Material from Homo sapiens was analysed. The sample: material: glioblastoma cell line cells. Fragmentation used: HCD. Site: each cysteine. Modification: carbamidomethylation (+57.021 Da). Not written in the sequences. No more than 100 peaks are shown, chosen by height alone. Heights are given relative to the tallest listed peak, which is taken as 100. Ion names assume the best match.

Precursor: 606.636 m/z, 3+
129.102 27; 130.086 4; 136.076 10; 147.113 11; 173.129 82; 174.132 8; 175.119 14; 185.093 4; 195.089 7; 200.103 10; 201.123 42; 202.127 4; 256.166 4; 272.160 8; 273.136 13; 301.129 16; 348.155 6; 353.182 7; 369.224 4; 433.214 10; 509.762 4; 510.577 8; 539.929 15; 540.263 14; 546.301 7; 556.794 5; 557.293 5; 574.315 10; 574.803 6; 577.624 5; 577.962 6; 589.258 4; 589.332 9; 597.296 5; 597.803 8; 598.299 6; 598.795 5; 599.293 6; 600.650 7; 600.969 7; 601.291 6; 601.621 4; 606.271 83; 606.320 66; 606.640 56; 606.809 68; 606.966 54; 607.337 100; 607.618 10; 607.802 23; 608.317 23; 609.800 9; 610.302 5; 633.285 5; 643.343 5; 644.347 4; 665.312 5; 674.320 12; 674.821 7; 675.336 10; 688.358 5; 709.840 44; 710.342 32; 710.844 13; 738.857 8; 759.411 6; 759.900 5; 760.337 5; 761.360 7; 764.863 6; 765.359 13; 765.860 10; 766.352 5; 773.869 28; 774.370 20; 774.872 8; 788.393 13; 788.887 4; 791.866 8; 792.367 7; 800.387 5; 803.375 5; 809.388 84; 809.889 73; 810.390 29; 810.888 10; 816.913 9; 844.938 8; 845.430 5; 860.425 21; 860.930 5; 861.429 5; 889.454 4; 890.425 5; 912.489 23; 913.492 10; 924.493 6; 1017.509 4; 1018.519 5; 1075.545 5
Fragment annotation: 175.119 [y1 +R], 633.285 [y5], 890.425 [y7 +Q[Deamidated]K], 1018.519 [y8 +K], 509.762 [y8 2+], 609.800 [y10 2+ +AE], 674.320 [y11 2+ +E], 709.840 [y12 2+ +A], 773.869 [y13 2+ +Q], 809.388 [y14 2+ +A], 539.929 [y14 3+], 577.624 [y15 3+ +L], 201.123 [b2 +SL], 272.160 [b3 +A], 800.387 [b8], 601.291 [y10-NH3 2+], 665.312 [y11-H2O 2+], 764.863 [y13-H2O 2+], 765.359 [y13-NH3 2+], 173.129 [a2], 200.103 [internal AQ], 174.132 [a2 isotope], 202.127 [b2 isotope], 540.263 [y14 3+ isotope], 577.962 [y15 3+ isotope], 610.302 [y10 2+ isotope], 674.821 [y11 2+ isotope], 710.342 [y12 2+ isotope], 710.844 [y12 2+ 2nd isotope], 765.860 [y13-NH3 2+ isotope], 774.370 [y13 2+ isotope], 774.872 [y13 2+ 2nd isotope], 809.889 [y14 2+ isotope], 810.390 [y14 2+ 2nd isotope], 810.888 [y14 2+ 3rd isotope]
Proposed sequence: SLAQAEAEKQ[Deamidated]KEEAER
Match probability: 99%
Share of listed intensity explained: 41% | Backbone bonds with an ion: 10 of 15 | From protein: Plectin (PLEC, Q15149) | Taxon: Homo sapiens | Precursor neutral mass: 1816.886 Da